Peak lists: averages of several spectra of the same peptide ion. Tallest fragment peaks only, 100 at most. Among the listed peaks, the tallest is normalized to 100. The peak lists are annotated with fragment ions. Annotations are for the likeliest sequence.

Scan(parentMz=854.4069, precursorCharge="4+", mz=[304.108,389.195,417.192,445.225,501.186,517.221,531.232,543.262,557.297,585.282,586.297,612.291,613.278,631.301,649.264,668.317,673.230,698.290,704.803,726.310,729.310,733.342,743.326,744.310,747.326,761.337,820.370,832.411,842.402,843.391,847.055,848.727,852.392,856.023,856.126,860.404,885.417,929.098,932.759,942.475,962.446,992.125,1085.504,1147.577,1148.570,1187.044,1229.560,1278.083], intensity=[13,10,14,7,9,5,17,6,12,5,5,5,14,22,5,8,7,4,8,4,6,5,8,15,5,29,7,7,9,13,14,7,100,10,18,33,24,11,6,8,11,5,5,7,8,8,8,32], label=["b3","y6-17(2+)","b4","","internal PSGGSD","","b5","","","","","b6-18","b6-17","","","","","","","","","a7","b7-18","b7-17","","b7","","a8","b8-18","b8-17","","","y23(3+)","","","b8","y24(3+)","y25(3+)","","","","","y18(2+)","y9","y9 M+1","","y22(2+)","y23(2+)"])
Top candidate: SSEINVMVPSGGSDGDWVEHALPQQYIHSFK
Chance of being right: 90%
PTMs: none
Elemental formula: C151H224N40O49S
Calculated monoisotopic mass: 3413.5987 Da
Share of listed intensity explained: 66%
Order not fixed by the main ion series: S1-E3, S10-S13, D14-L22, P23-K31

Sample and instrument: Biological source: Zea mays. For these spectra the fragmentation method was CID.